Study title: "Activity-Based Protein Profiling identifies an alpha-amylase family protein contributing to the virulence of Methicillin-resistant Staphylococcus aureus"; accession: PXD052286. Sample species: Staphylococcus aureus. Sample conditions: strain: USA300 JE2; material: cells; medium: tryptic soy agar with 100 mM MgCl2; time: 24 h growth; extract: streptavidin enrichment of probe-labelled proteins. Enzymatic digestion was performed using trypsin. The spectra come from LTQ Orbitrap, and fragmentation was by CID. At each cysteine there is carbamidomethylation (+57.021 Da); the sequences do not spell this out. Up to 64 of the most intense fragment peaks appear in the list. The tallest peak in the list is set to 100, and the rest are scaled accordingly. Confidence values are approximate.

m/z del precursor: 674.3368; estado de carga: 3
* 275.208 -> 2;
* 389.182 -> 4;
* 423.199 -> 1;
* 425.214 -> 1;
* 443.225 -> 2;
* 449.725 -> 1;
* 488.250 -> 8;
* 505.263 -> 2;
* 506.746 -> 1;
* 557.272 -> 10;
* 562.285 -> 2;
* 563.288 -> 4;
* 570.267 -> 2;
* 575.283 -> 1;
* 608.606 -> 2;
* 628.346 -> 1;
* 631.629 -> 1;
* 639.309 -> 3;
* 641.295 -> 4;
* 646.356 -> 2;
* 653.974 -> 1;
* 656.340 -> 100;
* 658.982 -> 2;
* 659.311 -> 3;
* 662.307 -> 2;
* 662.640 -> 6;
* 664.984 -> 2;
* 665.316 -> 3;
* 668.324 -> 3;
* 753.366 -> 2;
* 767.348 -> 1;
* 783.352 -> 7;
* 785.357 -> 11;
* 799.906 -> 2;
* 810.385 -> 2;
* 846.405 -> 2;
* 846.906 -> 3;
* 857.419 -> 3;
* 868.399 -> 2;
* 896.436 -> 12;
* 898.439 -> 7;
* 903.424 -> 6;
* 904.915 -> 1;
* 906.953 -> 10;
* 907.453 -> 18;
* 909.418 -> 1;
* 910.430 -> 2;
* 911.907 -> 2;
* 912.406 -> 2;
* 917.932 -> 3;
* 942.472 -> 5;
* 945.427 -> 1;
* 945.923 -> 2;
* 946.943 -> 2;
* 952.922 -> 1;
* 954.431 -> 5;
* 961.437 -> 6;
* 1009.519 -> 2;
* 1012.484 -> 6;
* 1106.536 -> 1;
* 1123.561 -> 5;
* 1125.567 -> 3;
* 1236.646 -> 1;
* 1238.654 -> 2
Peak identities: 275.208 y(2)+, 423.199 b(4)+, 443.225 int SQIN, 449.725 b(8)++, 505.263 y(4)+, 506.746 b(9)++, 562.285 y(9)++, 563.288 b(10)++, 570.267 b(5)+, 668.324 y(5)+, 767.348 b(7)-H2O+, 783.352 y(6)+, 785.357 b(7)+, 799.906 y(13)++, 857.419 y(14)++, 896.436 y(7)+, 898.439 b(8)+, 906.953 y(15)++, 907.453 y(15)++ isotope, 942.472 y(16)++, 1009.519 y(8)+, 1012.484 b(9)+, 1106.536 y(9)-NH3+, 1123.561 y(9)+, 1125.567 b(10)+, 1236.646 y(10)+, 1238.654 b(11)+
Interpretation: HAVDFSQINILDYDDKK
Probability: 99%
Mods: none; Theoretical neutral mass: 2019.9902 Da; Precursor error: -0.8 ppm; Precursor neutral mass: 2019.989 Da